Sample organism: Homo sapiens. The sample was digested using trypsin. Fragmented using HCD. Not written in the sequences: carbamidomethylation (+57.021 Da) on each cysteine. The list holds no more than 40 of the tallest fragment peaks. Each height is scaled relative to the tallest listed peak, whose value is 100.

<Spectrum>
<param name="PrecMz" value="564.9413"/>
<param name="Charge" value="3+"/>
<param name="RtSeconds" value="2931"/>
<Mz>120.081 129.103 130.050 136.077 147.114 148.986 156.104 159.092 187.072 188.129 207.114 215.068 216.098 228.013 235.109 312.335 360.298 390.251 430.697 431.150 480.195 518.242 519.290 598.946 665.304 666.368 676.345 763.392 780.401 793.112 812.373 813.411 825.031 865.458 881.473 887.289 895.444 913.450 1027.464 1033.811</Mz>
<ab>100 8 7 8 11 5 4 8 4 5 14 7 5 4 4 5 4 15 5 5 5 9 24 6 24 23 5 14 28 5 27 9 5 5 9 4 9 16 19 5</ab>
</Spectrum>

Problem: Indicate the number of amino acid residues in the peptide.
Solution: Residue count: 13.

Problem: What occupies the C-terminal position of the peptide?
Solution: Lysine, symbol K.

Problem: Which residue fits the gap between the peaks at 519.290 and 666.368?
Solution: The separation is 147.078, consistent with phenylalanine (F) at residue mass 147.068.

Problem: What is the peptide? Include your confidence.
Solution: [+42.0106]-DGFRFFTNFESRK (99%)

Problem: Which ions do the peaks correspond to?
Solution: 120.081 [imm F], 780.401 [y6], 812.373 [b6], 519.290 [y4], 665.304 [b5], 666.368 [y5], 1027.464 [b8], 390.251 [y3], 147.114 [y1], 518.242 [b4], 129.103 [y1-18], 215.068 [b2], 130.050 [a1], 216.098 [internal TN], 187.072 [a2]

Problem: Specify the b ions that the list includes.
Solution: b2, b4, b5, b6 and b8.

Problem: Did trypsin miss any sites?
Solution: 2 (after R4 and R12).

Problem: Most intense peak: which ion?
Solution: m/z 120.081 represents imm F, namely the immonium ion of phenylalanine.